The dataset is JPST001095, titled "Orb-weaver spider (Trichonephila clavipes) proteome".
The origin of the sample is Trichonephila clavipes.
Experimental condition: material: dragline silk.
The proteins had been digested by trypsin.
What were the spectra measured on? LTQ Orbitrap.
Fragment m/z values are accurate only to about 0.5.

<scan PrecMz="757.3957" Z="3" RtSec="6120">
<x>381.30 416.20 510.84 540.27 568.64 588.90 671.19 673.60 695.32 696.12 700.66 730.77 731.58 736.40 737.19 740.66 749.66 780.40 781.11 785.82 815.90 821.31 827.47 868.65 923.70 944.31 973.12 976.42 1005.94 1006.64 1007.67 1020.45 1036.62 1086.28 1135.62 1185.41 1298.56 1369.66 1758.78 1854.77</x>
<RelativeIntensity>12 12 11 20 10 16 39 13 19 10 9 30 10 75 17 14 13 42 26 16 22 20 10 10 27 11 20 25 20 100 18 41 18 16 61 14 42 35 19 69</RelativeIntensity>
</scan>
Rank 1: ISGGPSSQITSAVSQAVANVRPGS
Confidence: strong
Modified residues: none
Monoisotopic mass: 2269.1662 Da
Precursor mass error: -0.4 ppm
Matched intensity: 24%
Bond coverage: 7 of 23
Measured neutral mass: 2269.165 Da
Specificity: one end was not made by the enzyme
Ion assignments:
b16^2 736.40
b20 1854.77
b21^2 1005.94
b18^2 821.31
b17^2 785.82
b13 1185.41
y4 416.20
b9 827.47
b15^2 or y7 700.66